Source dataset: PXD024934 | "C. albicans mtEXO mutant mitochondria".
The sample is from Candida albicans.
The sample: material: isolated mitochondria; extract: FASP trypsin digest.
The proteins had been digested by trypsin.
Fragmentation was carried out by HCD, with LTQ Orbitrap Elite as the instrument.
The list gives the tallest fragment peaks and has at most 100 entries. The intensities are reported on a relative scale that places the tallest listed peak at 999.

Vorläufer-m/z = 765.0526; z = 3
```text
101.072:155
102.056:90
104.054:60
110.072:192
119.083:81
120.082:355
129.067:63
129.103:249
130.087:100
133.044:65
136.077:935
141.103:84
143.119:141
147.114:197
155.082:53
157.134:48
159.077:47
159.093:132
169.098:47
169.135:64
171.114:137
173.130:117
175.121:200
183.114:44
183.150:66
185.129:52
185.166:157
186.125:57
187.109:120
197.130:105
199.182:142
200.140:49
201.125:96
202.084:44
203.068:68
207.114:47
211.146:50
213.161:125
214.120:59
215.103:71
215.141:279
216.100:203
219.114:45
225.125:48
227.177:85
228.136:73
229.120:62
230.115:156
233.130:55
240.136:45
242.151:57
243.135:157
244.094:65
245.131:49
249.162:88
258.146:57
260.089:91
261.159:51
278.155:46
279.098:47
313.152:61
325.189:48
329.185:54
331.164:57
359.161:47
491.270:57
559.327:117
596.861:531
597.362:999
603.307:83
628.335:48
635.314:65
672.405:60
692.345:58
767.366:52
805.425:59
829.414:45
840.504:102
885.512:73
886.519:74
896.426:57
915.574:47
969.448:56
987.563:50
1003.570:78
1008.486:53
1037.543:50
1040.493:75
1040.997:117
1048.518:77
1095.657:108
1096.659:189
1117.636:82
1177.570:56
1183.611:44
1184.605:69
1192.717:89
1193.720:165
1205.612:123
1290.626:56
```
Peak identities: 129.103 y1-H2O; 147.114 y1; 101.072 Imm-Q; 559.327 y11^2+; 130.087 y1-NH3; 260.089 b3; 1117.636 y11; 203.068 b2; 104.054 Imm-M; 331.164 a4; 1037.543 y22-NH3^2+; 359.161 b4; 915.574 y9; 278.155 y2
Suggested sequence: SDGVSSAGNSSQVSDGAALVLLMK (90%)
Molecular formula: C94H161N27O37S; Theoretical neutral mass: 2292.1267 Da; Error: +4.0 ppm; Cleavages seen: 7 of 23; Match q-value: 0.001; Source protein: acetyl-CoA C-acyltransferase (FOX3, Q5AJ90); Protein positions: 257-280; Species: Candida albicans